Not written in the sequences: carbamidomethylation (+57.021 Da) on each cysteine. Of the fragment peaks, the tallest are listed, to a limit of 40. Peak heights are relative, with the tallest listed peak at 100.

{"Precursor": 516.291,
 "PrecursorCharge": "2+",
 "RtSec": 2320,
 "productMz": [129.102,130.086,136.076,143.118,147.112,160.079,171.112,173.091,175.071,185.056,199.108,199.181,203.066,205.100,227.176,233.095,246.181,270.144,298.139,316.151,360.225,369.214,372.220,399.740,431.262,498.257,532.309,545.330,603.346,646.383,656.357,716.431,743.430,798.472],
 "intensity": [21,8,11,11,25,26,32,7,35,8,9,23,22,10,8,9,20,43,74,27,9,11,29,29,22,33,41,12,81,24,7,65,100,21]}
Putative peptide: DSLLATANVK 99%
Modified residues: none | Molecular formula: C44H78N12O16 | Explained intensity: 54% | Bonds covered: 8 of 9 | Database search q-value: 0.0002 | Neutral mass: 1030.567 Da | Order not shown by the fragments: D1-S2
Annotation:
129.102  y1-H2O
130.086  y1-NH3
147.112  y1
173.091  internal AT
175.071  a2
185.056  b2-H2O
199.181  internal LL-CO
203.066  b2
227.176  internal LL
246.181  y2
298.139  b3-H2O
316.151  b3
360.225  y3
431.262  y4
532.309  y5
603.346  y6
716.431  y7

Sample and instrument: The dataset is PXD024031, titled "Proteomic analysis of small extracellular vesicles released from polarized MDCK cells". The biological material was derived from Canis lupus familiaris. Sample details: strain: MDCK; material: small extracellular vesicles (100,000 g pellet) from conditioned medium; medium: culture medium without fetal bovine serum. Protease used: trypsin. Mass spectrometer used: Q Exactive.